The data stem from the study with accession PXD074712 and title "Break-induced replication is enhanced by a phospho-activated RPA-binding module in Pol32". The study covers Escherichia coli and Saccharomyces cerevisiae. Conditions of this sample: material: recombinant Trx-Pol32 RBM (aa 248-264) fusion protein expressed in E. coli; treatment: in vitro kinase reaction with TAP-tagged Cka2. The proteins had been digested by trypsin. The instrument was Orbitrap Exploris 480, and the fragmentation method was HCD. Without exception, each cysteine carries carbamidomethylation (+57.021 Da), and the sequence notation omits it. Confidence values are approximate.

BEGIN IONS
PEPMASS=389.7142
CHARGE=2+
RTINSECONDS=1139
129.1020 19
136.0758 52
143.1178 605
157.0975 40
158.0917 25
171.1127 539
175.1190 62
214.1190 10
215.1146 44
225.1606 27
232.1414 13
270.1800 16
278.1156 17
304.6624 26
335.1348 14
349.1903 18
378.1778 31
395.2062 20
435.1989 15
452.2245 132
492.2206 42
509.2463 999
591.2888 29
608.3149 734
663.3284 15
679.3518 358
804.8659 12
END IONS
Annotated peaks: 175.1190 y1, 232.1414 y2, 395.2062 y3, 452.2245 y4, 509.2463 y5, 608.3149 y6, 304.6624 y6²⁺, 679.3518 y7, 171.1127 b2, 270.1800 b3, 158.0917 y1-NH3, 215.1146 y2-NH3, 378.1778 y3-NH3, 435.1989 y4-NH3, 492.2206 y5-NH3, 591.2888 y6-NH3, 143.1178 a2, 129.1020 internal VG-CO, 157.0975 internal VG, 214.1190 internal VGG, 278.1156 internal GGY, 335.1348 internal GGYG, 136.0758 Y immonium
Candidate sequences:
1. VAVGGYGR 99%
Molecular formula: C34H55N11O10 | Explained intensity: 98% | Cleavages seen: 7 of 7 | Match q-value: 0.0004 | Protein: Bifunctional uridylyltransferase/uridylyl-removing enzyme (glnD, Q8X8Y6) | Termini: one end was not made by the enzyme